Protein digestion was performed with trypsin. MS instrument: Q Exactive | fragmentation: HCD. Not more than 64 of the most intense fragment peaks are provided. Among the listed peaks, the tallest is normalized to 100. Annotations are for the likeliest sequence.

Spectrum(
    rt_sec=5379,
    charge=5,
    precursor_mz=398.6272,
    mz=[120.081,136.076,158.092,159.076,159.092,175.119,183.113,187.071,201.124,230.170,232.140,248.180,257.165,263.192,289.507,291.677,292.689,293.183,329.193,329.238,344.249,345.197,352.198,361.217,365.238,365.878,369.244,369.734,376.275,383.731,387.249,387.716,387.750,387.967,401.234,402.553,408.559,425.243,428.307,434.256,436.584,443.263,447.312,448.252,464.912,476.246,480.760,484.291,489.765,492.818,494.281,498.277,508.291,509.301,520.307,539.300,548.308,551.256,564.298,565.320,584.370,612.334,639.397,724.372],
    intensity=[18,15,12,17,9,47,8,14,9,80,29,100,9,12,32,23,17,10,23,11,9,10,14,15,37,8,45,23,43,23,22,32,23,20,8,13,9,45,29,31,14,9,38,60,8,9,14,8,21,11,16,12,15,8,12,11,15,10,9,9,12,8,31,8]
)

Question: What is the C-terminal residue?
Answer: Arginine, symbol R.

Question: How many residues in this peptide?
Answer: 15 residues long.

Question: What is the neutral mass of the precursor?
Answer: With 1.00728 as the proton mass, (m/z − 1.00728) × 5 = 1988.100 Da.

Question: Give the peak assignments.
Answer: y1-NH3 (158.092), immonium W (159.092), y1 (175.119), whole tag (230.170), y2 (232.140), y8+++ (289.507), y5++ (291.677), y3 (329.193), y6-NH3++ (361.217), b4++ (383.731), y11+++ (408.559), y8-NH3++ (425.243), b5++ (448.252), y9-NH3++ (489.765), y9++ (498.277), y10-NH3++ (539.300), y5-NH3 (565.320), y11++ (612.334)

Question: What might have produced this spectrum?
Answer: (+229.16)-RPPWEVEGARPRPGR, 99%